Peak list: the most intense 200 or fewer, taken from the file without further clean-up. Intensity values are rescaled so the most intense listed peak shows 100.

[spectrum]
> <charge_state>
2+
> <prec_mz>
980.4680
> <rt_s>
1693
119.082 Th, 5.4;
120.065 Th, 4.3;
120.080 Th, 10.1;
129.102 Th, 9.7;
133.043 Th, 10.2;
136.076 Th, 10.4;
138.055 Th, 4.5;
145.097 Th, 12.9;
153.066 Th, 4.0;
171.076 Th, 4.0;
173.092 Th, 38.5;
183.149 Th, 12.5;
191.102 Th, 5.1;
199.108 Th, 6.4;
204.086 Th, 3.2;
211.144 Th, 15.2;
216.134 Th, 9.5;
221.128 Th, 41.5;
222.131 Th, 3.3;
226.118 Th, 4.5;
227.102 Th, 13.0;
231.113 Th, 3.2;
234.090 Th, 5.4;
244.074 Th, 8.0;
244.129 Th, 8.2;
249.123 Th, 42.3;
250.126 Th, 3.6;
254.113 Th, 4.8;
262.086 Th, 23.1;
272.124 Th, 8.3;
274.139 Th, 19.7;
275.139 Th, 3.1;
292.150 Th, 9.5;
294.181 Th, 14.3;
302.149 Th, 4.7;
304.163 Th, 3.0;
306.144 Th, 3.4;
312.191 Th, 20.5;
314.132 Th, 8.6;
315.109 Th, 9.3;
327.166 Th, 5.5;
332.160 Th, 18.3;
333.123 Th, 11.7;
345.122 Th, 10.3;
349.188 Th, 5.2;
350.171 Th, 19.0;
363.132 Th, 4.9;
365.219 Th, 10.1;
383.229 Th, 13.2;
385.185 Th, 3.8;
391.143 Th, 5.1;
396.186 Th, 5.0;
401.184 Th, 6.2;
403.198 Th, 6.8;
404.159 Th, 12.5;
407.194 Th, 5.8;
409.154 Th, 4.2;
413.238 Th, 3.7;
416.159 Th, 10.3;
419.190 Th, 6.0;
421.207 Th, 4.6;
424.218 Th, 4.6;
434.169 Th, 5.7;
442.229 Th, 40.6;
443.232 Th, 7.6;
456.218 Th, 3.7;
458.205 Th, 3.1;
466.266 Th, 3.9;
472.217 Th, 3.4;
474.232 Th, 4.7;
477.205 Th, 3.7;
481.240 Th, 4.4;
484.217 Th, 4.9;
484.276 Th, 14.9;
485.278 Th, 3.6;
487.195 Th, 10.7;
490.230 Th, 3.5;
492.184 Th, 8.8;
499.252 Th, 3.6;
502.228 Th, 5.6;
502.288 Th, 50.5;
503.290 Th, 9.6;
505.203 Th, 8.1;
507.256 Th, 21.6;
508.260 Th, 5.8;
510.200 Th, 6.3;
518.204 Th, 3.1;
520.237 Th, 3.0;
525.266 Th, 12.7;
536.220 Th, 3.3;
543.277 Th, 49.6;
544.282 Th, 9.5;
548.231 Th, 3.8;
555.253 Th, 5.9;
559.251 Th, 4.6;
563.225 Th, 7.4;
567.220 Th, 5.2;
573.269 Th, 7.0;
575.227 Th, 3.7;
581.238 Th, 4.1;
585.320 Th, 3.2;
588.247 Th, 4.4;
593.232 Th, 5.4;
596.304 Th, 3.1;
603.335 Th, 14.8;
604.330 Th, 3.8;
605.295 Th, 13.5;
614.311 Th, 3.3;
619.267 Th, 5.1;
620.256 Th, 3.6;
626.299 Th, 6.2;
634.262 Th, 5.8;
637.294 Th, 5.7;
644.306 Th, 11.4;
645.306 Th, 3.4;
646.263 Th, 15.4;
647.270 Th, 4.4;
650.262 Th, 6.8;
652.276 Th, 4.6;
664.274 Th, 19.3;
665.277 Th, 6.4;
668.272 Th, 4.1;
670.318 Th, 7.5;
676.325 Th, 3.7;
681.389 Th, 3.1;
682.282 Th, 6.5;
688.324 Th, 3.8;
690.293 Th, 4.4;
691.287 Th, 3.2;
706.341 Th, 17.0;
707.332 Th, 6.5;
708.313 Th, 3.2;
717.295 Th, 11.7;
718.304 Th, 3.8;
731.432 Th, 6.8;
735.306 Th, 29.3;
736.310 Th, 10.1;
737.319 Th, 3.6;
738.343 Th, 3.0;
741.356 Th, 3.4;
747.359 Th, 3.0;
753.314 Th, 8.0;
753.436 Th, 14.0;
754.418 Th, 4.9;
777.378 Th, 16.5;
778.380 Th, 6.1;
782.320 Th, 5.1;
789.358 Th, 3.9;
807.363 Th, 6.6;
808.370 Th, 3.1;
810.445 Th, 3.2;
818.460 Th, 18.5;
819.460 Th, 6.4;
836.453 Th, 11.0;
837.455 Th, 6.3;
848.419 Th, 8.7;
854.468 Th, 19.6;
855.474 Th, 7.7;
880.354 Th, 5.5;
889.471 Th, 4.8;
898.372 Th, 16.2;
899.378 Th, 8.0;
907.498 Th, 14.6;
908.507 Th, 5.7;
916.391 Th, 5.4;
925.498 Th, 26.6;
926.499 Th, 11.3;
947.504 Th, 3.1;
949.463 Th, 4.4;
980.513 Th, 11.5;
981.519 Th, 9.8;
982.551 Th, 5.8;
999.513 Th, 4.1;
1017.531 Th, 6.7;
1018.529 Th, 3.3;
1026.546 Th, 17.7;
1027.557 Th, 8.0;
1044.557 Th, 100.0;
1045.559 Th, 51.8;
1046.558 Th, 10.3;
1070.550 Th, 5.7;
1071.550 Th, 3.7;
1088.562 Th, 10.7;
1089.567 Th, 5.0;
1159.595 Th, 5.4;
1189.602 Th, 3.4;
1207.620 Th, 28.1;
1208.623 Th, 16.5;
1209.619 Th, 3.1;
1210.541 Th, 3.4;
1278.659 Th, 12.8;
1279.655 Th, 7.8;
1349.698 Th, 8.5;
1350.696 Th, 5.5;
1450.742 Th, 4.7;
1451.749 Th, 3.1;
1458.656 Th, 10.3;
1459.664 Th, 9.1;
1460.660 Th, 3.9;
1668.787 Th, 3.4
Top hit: TFTC[Carbamidomethyl]TAAYPESKTPLTAT (99%)
PTMs: carbamidomethylation on C4
Formula: C86H134N20O30S
Precursor mass error: -4.1 ppm
From protein: Immunoglobulin heavy constant alpha 1 (IGHA1, P01876)
Position in protein: 201-218
Marked peaks: 120.065 y1; 120.080 imm F; 133.043 imm C(cam); 136.076 imm Y; 173.092 y2-H2O; 183.149 int. PL-CO; 191.102 y2; 199.108 int. TP; 211.144 int. PL; 216.134 int. SK; 221.128 a2; 222.131 a2 13C; 226.118 int. TAA-H2O; 227.102 int. PE; 231.113 b2-H2O; 234.090 int. TC[Carbamidomethyl]-CO; 244.074 int. TC[Carbamidomethyl]-H2O; 244.129 int. TAA; 249.123 b2; 250.126 b2 13C; 262.086 int. TC[Carbamidomethyl]; 274.139 y3-H2O; 292.150 y3; 294.181 int. TPL-H2O; 306.144 int. AAY; 312.191 int. TPL; 315.109 int. C[Carbamidomethyl]TA-H2O; 332.160 b3-H2O; 333.123 int. C[Carbamidomethyl]TA; 345.122 int. TC[Carbamidomethyl]T-H2O; 350.171 b3; 363.132 int. TC[Carbamidomethyl]T; 383.229 int. PLTA; 391.143 int. FTC[Carbamidomethyl]-H2O; 403.198 int. AAYP; 404.159 int. C[Carbamidomethyl]TAA; 407.194 int. TAAY; 409.154 int. FTC[Carbamidomethyl]; 413.238 int. TPLT; 434.169 int. TC[Carbamidomethyl]TA; 442.229 int. PESK; 443.232 int. PESK 13C; 484.276 y5-H2O; 485.278 y5-H2O 13C; 492.184 b4-H2O; 502.288 y5; 503.290 y5 13C; 510.200 b4; 543.277 int. PESKT; 544.282 int. PESKT 13C; 585.320 y6-H2O; 593.232 b5-H2O; 603.335 y6; 664.274 b6-H2O; 665.277 b6-H2O 13C; 682.282 b6; 731.432 y7; 735.306 b7-H2O; 736.310 b7-H2O 13C; 737.319 b7-H2O 13C2; 753.314 b7; 818.460 y8; 819.460 y8 13C; 898.372 b8-H2O; 899.378 b8-H2O 13C; 916.391 b8; 947.504 y9; 1026.546 y10-H2O; 1027.557 y10-H2O 13C; 1044.557 y10; 1045.559 y10 13C; 1046.558 y10 13C2; 1189.602 y11-H2O; 1207.620 y11; 1208.623 y11 13C; 1209.619 y11 13C2; 1278.659 y12; 1279.655 y12 13C; 1349.698 y13; 1350.696 y13 13C; 1450.742 y14; 1451.749 y14 13C; 1458.656 b13; 1459.664 b13 13C; 1460.660 b13 13C2; 1668.787 b15

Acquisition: Sample organism: Homo sapiens. Sample conditions: material: urine; clinical group: healthy; extract: protein fraction (ultrafiltration retentate, digested); fraction: fraction 3-5; method: LC-MS/MS, Q Exactive. Peptide fragmentation: HCD.